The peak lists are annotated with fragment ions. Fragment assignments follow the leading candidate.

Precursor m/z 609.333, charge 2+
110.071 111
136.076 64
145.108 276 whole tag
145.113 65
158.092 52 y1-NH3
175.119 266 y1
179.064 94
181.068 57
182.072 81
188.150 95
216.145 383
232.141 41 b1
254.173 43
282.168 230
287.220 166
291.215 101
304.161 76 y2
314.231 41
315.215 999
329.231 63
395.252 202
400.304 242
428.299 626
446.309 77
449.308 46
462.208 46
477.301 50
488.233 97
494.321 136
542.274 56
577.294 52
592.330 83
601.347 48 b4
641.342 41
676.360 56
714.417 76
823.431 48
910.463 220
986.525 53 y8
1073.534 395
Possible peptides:
1. (+144.10)-SLQQLAEER	0.90
Mods: an iTRAQ 4-plex tag on the N-terminus; Molecular formula: C48[13C]3H88N15[15N]O18; Monoisotopic mass: 1216.6534 Da; Intensity explained: 14%; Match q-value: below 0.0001; Observed mass: 1216.651 Da

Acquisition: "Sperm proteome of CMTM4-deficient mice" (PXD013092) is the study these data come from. The sample material stems from Mus musculus. Recorded for this sample: material: sperm; itraq mix: Cmtm4 knockout and wild type. Protease for the digest: trypsin. Measurements were performed with Q Exactive as the instrument.